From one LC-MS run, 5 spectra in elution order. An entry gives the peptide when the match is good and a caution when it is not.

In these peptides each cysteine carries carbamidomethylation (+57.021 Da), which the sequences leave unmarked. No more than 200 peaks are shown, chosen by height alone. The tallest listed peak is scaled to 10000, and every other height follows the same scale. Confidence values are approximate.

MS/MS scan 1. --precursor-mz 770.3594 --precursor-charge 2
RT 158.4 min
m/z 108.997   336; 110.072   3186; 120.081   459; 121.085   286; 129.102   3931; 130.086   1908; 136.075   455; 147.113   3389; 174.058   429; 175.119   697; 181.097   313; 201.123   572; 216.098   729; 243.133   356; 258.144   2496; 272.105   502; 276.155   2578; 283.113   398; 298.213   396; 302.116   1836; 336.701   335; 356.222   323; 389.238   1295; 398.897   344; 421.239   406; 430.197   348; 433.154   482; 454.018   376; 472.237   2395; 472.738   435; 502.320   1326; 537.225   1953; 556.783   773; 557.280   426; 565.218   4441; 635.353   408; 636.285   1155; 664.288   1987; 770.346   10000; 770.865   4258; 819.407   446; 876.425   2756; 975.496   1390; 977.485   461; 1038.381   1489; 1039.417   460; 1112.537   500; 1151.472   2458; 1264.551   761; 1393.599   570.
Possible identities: {"CGVQ[Ammonia-loss]HVGSDDLIEK": "medium"}
Explained peaks: 565.218 = b5, 129.102 = y1-H2O, 147.113 = y1, 110.072 = imm H, 876.425 = y8, 276.155 = y2, 258.144 = y2-H2O, 1151.472 = b11, 664.288 = b6, 537.225 = a5, 130.086 = y1-NH3, 1038.381 = b10, 975.496 = y9, 502.320 = y4, 389.238 = y3, 636.285 = a6, 556.783 = y10(2+), 1264.551 = b12, 1393.599 = b13, 1112.537 = y10, 819.407 = y7, 557.280 = y10(2+) 13C, 243.133 = int(IE), 430.197 = y8-NH3(2+)

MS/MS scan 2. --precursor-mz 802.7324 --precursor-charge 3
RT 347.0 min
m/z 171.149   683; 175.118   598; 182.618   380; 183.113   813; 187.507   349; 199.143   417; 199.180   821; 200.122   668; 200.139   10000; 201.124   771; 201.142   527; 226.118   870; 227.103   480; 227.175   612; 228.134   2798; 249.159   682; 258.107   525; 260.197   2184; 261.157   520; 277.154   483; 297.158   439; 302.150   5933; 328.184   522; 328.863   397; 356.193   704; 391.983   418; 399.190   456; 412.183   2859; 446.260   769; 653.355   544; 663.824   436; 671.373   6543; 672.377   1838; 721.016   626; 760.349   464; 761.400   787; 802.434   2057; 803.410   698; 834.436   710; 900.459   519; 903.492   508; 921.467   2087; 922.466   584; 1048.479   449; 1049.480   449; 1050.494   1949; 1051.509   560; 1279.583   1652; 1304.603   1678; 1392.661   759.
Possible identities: {"NIQETADKLLNDESYPQADIK via the M+1 peak": "high"}
Protein match: SH3 domain-containing protein (TRIADDRAFT_59818, B3S6I6)
Explained peaks: 200.139 = a2, 671.373 = y6, 412.183 = int(PQAD), 228.134 = b2, 260.197 = y2, 921.467 = y8, 672.377 = y6 13C, 1279.583 = y11, 226.118 = int(PQ), 199.180 = int(LL-CO), 446.260 = y4, 1392.661 = y12, 834.436 = y7, 356.193 = b3, 227.175 = int(LL), 922.466 = y8 13C, 653.355 = y6-H2O, 201.142 = a2 13C, 258.107 = int(QE), 297.158 = int(PQA)

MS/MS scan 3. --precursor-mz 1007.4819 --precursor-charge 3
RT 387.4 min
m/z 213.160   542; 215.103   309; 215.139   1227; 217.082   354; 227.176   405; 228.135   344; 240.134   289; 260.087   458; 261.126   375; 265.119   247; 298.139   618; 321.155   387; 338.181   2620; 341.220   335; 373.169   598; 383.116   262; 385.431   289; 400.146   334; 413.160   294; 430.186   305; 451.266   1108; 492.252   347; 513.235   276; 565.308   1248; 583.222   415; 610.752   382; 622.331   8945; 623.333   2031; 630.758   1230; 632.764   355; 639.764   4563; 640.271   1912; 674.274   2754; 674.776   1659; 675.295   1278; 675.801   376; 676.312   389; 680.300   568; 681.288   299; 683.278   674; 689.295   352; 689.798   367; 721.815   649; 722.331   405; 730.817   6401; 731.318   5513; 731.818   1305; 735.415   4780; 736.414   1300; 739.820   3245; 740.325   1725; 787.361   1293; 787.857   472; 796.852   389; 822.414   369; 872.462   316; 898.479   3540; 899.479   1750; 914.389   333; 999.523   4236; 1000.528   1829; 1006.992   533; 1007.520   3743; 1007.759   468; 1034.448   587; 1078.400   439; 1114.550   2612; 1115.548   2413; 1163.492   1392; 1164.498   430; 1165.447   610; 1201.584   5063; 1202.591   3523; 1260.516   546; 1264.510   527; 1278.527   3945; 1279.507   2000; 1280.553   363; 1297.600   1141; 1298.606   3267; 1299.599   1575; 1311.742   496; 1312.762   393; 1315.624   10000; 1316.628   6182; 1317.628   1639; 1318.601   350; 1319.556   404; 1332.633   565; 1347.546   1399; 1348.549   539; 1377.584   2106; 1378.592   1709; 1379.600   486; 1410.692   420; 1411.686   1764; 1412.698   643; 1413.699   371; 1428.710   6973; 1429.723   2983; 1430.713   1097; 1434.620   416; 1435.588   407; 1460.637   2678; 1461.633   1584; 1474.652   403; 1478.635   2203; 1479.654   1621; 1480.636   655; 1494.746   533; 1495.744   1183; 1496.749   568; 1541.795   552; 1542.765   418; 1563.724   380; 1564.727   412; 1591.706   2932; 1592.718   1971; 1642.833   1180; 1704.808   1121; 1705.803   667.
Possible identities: {"LSGDFERNDEDVTIINSDTYLGNIYR via the M+1 peak": "high"}
Protein match: PLAT domain-containing protein (TRIADDRAFT_64060, B3S1S4)
Explained peaks: 1315.624 = y11, 622.331 = y5, 1428.710 = y12, 730.817 = b13-H2O(2+), 1316.628 = y11 13C, 731.318 = b13-H2O(2+) 13C, 1201.584 = y10, 735.415 = y6, 639.764 = b11(2+), 999.523 = y8, 1278.527 = b11, 898.479 = y7, 1202.591 = y10 13C, 1298.606 = y11-NH3, 739.820 = b13(2+), 1429.723 = y12 13C, 1591.706 = b14, 1460.637 = b13-H2O, 338.181 = y2, 1114.550 = y9, 1115.548 = y9 13C, 1478.635 = b13, 1377.584 = b12, 623.333 = y5 13C, 1592.718 = b14 13C, 640.271 = b11(2+) 13C, 1000.528 = y8 13C, 1411.686 = y12-NH3, 899.479 = y7 13C, 740.325 = b13(2+) 13C, 1378.592 = b12 13C, 1317.628 = y11 13C2, 1461.633 = b13-H2O 13C, 1299.599 = y11-NH3 13C, 1163.492 = b10, 731.818 = b13-H2O(2+) 13C2, 736.414 = y6 13C, 787.361 = b7-H2O, 565.308 = y4, 630.758 = b11-H2O(2+), 215.139 = int(TI), 1642.833 = y14, 1297.600 = y11-H2O, 1704.808 = b15, 451.266 = y3, 1705.803 = b15 13C, 1412.698 = y12-NH3 13C, 373.169 = b4, 1034.448 = b9, 680.300 = b12-H2O(2+), 1332.633 = b24-H2O(2+), 1541.795 = y13, 1260.516 = b11-H2O, 1379.600 = b12 13C2, 260.087 = int(SGD), 1164.498 = b10 13C, 1410.692 = y12-H2O, 1564.727 = a14 13C, 227.176 = int(II), 321.155 = y2-NH3, 1563.724 = a14, 1413.699 = y12-NH3 13C2, 689.798 = b12(2+) 13C, 217.082 = int(DT), 689.295 = b12(2+), 228.135 = int(IN), 341.220 = int(IIN), 215.103 = int(DV), 240.134 = b3-H2O, 265.119 = int(TY)

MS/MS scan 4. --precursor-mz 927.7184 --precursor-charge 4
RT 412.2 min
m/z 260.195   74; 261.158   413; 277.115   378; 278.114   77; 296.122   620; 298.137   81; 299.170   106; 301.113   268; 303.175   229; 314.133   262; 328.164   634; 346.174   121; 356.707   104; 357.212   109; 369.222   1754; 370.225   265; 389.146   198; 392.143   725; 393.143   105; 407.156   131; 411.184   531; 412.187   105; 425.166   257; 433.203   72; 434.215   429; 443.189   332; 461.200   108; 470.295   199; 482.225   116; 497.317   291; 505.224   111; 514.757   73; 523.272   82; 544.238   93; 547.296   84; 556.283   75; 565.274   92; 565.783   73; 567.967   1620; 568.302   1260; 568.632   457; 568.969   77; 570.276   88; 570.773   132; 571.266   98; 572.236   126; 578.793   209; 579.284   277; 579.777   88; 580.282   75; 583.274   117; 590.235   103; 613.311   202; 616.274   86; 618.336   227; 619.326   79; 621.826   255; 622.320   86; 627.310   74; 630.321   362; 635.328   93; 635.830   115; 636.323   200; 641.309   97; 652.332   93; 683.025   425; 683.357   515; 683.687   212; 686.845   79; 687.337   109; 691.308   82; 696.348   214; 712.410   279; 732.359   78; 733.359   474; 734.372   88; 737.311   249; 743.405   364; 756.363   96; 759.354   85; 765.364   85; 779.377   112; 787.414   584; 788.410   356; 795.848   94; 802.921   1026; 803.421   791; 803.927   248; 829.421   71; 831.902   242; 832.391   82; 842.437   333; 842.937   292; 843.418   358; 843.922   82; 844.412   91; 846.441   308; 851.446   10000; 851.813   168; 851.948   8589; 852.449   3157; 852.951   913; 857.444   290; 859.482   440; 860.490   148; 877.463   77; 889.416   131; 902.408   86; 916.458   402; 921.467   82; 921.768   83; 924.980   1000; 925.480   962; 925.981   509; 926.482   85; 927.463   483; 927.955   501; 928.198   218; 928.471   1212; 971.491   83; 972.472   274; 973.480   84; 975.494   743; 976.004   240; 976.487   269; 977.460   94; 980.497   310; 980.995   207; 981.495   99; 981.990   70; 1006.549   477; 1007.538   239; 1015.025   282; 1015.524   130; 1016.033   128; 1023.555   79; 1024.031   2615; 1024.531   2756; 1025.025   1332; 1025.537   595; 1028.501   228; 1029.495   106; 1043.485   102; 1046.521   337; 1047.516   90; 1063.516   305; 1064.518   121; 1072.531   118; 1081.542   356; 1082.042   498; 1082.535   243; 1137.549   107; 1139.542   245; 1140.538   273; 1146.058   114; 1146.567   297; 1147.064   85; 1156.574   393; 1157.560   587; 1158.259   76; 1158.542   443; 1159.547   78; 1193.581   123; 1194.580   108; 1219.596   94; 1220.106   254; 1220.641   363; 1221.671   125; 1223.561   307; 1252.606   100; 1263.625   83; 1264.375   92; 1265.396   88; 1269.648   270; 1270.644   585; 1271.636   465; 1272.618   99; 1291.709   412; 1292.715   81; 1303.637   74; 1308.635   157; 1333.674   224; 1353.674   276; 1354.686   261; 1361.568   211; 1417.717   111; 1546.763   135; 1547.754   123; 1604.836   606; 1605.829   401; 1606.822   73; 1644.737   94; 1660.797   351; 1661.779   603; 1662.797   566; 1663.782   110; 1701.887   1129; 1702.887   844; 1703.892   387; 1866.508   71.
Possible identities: {"IKLDCLNN[Deamidated]GQLFEDPTFPPTDATLFFSQKPPR": "fairly high"}
Protein match: Calpain-3 (TRIADDRAFT_63582, B3RJS5)
Explained peaks: 851.446 = y15(2+), 851.948 = y15(2+) 13C, 852.449 = y15(2+) 13C2, 1024.531 = y18(2+) 13C, 1024.031 = y18(2+), 369.222 = y3, 567.967 = y15(3+), 1025.025 = y18(2+) 13C2, 568.302 = y15(3+) 13C, 1701.887 = y15, 802.921 = y14(2+), 924.980 = y16(2+), 925.480 = y16(2+) 13C, 852.951 = y15(2+) 13C3, 1702.887 = y15 13C, 803.421 = y14(2+) 13C, 975.494 = y17(2+), 392.143 = int(FED), 328.164 = int(PTF-H2O), 296.122 = int(DPT-H2O), 1604.836 = y14, 1661.779 = b14, 1157.560 = b10, 1270.644 = b11, 1662.797 = b14 13C, 411.184 = int(PPTD), 683.357 = y18(3+) 13C, 925.981 = y16(2+) 13C2, 1082.042 = y19(2+) 13C, 1006.549 = y8, 1271.636 = b11 13C, 568.632 = y15(3+) 13C2, 859.482 = y7, 683.025 = y18(3+), 261.158 = int(LF), 1291.709 = y11, 916.458 = y16-NH3(2+), 1605.829 = y14 13C, 1703.892 = y15 13C2, 277.115 = int(FE), 743.405 = b6, 630.321 = b5, 1081.542 = y19(2+), 842.437 = y7-NH3, 1146.567 = y20(2+) 13C, 497.317 = y4, 857.444 = b7, 1015.025 = y18-H2O(2+), 712.410 = y6, 579.284 = b10(2+), 972.472 = b8, 1140.538 = b10-NH3, 301.113 = int(N[Deamidated]GQ), 370.225 = y3 13C, 314.133 = int(DPT), 1220.106 = y21(2+) 13C, 803.927 = y14(2+) 13C2, 1139.542 = b10-H2O, 1082.535 = y19(2+) 13C2, 976.004 = y17(2+) 13C, 683.687 = y18(3+) 13C2, 613.311 = b5-NH3, 470.295 = b4, 389.146 = int(LDC), 860.490 = y7 13C, 1546.763 = b13, 570.773 = b10-NH3(2+), 1015.524 = y18-H2O(2+) 13C, 1016.033 = y18-H2O(2+) 13C2, 1547.754 = b13 13C, 346.174 = int(PTF), 1072.531 = y19-H2O(2+), 482.225 = int(PPTDA), 635.830 = b11(2+), 1146.058 = y20(2+), 1417.717 = b12, 505.224 = int(LFED), 357.212 = int(KLD), 461.200 = int(DPTF), 1137.549 = y20-NH3(2+), 299.170 = int(GQL), 412.187 = int(PPTD) 13C, 393.143 = int(FED) 13C, 356.707 = y6(2+), 1043.485 = b18-H2O(2+), 1252.606 = b11-H2O, 1644.737 = b14-NH3, 1219.596 = y21(2+), 570.276 = b10-H2O(2+), 765.364 = b13-NH3(2+), 926.482 = y16(2+) 13C3, 1147.064 = y20(2+) 13C2, 973.480 = b8 13C, 1292.715 = y11 13C, 568.969 = y15(3+) 13C3, 627.310 = b11-NH3(2+), 1606.822 = y14 13C2

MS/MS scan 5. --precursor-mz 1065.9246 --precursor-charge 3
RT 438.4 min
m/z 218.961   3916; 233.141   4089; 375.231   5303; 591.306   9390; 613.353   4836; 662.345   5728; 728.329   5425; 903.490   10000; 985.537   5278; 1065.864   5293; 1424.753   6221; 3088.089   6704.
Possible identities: {"GLITDILEENVVQPLLVSSSAIQLASETVR via the M+1 peak": "low"}
Explained peaks: 903.490 = y8, 591.306 = y5, 1424.753 = b13, 662.345 = y6, 375.231 = y3, 613.353 = b6

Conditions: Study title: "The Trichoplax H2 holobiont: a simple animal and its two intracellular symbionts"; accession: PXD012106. This sample is of Trichoplax sp. H2 origin. The sample: material: whole animals. Proteolytic enzyme: trypsin. MS instrument: Q Exactive | fragmentation: HCD.